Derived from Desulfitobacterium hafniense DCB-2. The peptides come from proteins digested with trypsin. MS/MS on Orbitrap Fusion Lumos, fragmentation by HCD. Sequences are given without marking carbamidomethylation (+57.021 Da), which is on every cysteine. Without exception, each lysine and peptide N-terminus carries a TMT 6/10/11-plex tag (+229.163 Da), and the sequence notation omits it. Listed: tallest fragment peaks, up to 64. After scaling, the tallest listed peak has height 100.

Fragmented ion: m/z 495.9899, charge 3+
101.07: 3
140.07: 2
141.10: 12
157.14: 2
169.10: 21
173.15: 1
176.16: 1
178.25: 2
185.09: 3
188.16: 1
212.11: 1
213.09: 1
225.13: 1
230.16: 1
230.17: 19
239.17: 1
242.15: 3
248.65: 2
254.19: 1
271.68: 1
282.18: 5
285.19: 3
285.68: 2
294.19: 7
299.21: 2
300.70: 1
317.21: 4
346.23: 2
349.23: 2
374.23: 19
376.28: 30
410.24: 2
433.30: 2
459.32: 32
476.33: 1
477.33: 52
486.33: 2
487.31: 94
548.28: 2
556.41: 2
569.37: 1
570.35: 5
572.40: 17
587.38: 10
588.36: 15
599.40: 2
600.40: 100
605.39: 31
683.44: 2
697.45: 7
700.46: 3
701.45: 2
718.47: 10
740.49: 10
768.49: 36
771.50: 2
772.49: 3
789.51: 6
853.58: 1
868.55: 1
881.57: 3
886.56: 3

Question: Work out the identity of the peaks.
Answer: 600.40 = b4; 487.31 = b3; 477.33 = y2; 768.49 = b6; 459.32 = a3; 605.39 = y3; 376.28 = y1; 169.10 = internal PA; 230.17 = whole tag; 374.23 = b2; 572.40 = a4; 588.36 = y3-NH3; 141.10 = internal PA-CO; 718.47 = y4; 587.38 = y3-H2O; 740.49 = a6; 294.19 = y3-H2O++; 697.45 = b5; 789.51 = y5; 282.18 = internal IPA; 317.21 = b1; 700.46 = y4-H2O; 242.15 = internal LQ; 101.07 = imm Q; 881.57 = b7; 886.56 = y6; 772.49 = y5-NH3; 771.50 = y5-H2O; 701.45 = y4-NH3; 410.24 = internal PALQ; 346.23 = a2; 868.55 = y6-H2O; 853.58 = a7; 239.17 = y2++; 230.16 = y2-H2O++

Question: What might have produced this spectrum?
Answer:
  SGLIPALQTK	0.99